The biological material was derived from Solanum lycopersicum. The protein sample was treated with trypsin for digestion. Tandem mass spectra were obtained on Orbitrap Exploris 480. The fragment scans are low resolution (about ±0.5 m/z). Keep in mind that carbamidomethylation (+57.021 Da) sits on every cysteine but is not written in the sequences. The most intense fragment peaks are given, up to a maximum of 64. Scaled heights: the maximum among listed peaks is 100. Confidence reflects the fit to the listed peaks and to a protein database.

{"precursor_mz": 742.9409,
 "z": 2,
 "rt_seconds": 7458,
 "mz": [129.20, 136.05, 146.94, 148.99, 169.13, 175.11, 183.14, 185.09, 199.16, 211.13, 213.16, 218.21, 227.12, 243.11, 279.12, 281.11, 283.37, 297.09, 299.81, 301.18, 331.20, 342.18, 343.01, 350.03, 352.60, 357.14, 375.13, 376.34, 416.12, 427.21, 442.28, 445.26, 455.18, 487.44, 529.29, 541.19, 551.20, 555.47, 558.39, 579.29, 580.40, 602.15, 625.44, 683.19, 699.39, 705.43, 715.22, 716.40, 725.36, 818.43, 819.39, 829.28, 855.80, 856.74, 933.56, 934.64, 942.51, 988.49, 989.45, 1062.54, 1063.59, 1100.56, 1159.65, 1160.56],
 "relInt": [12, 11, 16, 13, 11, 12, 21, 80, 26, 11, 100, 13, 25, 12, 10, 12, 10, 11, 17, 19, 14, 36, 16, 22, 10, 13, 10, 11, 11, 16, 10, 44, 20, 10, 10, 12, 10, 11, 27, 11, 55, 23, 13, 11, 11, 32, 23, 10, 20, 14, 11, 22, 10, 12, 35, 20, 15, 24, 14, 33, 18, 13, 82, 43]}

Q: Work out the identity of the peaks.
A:
129.20 → y1-H2O
185.09 → a2
213.16 → b2
218.21 → y2
331.20 → y3
427.21 → y4-H2O
445.26 → y4
558.39 → y5
580.40 → y10²⁺
705.43 → y6
818.43 → y7
933.56 → y8
934.64 → y8 13C
1062.54 → y9
1063.59 → y9 13C
1159.65 → y10
1160.56 → y10 13C

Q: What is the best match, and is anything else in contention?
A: LVLPEDLFINIAK
Confidence: 0.99